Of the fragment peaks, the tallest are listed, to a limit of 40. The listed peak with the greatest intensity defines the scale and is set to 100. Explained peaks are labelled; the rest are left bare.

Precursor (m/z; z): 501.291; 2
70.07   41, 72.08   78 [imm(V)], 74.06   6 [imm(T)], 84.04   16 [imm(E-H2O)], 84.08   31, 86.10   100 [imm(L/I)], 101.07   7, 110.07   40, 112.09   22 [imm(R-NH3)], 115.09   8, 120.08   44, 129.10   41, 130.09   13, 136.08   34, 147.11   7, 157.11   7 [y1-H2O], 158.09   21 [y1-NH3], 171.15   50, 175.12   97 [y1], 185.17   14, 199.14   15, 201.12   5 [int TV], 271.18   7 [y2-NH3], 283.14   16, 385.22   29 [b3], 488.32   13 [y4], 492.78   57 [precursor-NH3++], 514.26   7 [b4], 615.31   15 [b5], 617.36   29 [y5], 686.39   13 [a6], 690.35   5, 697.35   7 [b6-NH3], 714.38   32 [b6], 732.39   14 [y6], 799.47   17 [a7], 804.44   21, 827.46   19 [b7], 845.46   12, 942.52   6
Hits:
#1 RLDETVLR (confident, 99%)
Molecular formula: C42H76N14O14 | Monoisotopic mass: 1000.5665 Da | Share of listed intensity explained: 60% | Cleavages seen: 6 of 7 | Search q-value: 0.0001 | Protein match: ABC transmembrane type-1 domain-containing protein (DPMN_022706, A0A9D4NKT4) | Residues the ladder does not order: R1-L2

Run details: Biological source: Dreissena polymorpha. The sample was digested using trypsin. Recorded on Q Exactive HF.